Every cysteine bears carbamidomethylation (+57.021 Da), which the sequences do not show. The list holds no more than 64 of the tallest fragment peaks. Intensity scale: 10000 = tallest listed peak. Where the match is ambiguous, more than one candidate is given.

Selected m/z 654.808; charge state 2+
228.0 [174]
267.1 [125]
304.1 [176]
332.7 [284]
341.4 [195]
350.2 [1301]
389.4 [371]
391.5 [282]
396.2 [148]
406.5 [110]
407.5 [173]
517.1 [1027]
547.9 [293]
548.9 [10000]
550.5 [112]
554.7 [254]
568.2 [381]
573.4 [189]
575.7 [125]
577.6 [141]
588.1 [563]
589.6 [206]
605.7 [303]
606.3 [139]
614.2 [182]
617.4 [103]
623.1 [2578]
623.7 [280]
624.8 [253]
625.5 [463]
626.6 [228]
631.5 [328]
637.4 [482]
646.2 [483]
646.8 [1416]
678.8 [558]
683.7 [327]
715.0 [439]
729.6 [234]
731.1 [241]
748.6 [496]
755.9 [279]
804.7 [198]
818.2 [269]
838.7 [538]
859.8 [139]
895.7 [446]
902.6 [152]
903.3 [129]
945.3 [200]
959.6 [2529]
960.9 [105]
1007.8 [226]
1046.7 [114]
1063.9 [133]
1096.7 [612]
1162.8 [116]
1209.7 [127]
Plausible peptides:
  VLHGM(+15.99)EGYCVK, 99%
PTMs: oxidation on M5 | Theoretical neutral mass: 1307.6002 Da | Matched intensity: 48% | Bonds covered: 4 of 10 | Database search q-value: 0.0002 | Order taken from the database: G4-E6, G7-K11
Assigned peaks: y9++ = 548.9 | y8 = 959.6 | b3 = 350.2 | y9 = 1096.7 | prec-H2O++ = 646.2 | b6 = 683.7 | y10++ = 605.7

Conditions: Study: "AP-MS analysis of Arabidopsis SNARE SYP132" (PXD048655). The biological material was derived from Arabidopsis thaliana. Recorded for this sample: material: plasma membrane fraction, GFP-trap co-immunoprecipitate. The digest was prepared with trypsin. Fragmentation was carried out by CID, with LTQ Orbitrap Elite as the instrument. The fragment scans are low resolution (about ±0.5 m/z).